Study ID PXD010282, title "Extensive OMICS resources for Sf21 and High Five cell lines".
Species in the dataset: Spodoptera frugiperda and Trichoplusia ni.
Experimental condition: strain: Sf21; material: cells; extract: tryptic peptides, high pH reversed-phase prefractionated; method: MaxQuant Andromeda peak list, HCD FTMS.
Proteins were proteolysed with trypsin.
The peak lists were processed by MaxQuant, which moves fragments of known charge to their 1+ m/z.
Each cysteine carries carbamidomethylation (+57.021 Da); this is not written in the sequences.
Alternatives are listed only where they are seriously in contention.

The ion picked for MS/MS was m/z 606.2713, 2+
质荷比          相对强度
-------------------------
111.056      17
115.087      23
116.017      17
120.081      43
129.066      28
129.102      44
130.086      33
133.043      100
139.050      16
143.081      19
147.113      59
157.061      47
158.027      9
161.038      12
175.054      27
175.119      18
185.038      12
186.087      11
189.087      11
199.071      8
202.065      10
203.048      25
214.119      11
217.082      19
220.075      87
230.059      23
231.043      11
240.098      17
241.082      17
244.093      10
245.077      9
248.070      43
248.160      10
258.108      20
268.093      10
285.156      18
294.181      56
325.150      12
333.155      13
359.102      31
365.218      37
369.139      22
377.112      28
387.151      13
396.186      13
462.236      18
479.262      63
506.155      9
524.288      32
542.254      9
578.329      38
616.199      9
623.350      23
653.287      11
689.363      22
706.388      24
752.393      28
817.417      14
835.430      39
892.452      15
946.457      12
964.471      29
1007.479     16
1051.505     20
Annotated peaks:
ion	m/z
imm(F)	120.08
y1-H2O	129.10
y1-NH3	130.09
a1	133.04
y1	147.11
int. NA	186.09
int. SE-CO	189.09
int. SE-H2O	199.07
int. VN	214.12
int. SE	217.08
a2	220.08
b2-H2O	230.06
int. EQ-H2O	240.10
b2	248.07
int. EQ	258.11
int. VNA	285.16
y2	294.18
int. NAF	333.16
b3-H2O	359.10
y3	365.22
int. EEQ-H2O	369.14
b3	377.11
int. EEQ	387.15
y4-NH3	462.24
y4	479.26
b4	506.16
y5	578.33
b5-H2O	616.20
y6-NH3	689.36
y6	706.39
y7-H2O	817.42
y7	835.43
y8-H2O	946.46
y8	964.47
y9	1051.51
Match: CSEEQVNAFK
Certainty: confident, 99%
Close rivals: -
Theoretical neutral mass: 1210.5288 Da
Cleavages seen: 9 of 9
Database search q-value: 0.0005
Precursor neutral mass: 1210.528 Da